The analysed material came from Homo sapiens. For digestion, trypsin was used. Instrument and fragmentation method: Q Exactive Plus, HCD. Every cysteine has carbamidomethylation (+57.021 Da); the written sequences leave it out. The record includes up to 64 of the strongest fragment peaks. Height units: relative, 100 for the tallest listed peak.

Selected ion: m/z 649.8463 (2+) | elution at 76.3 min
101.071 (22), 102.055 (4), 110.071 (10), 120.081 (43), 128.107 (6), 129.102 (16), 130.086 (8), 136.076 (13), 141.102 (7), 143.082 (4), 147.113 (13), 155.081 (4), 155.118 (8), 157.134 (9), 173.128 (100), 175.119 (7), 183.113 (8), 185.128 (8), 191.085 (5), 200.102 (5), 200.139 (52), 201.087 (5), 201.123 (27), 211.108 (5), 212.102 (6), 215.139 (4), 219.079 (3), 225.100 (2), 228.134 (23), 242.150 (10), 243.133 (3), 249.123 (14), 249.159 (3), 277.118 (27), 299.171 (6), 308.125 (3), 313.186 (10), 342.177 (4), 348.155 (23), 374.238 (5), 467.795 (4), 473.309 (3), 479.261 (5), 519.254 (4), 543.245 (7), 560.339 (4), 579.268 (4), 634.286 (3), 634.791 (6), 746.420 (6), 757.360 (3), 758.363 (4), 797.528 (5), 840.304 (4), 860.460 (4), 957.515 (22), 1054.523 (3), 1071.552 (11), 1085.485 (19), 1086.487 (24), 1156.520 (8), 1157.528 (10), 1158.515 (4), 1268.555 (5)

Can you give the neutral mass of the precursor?
The value is 1297.678 Da, the product of (m/z − 1.00728) and 2.

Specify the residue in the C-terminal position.
Lysine (K)

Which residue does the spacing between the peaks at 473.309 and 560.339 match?
The spacing of 87.030 matches serine (S), whose residue mass is 87.032.

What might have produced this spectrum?
  NINPNWSVNIK, probability 99%

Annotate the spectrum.
129.10,y1-H2O
130.09,y1-NH3
147.11,y1
200.14,a2
211.11,b2-NH3
228.13,b2
342.18,b3
374.24,y3
473.31,y4
479.26,y8++
560.34,y5
746.42,y6
860.46,y7
957.52,y8
1054.52,y9-NH3
1071.55,y9

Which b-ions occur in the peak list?
b2 and b3.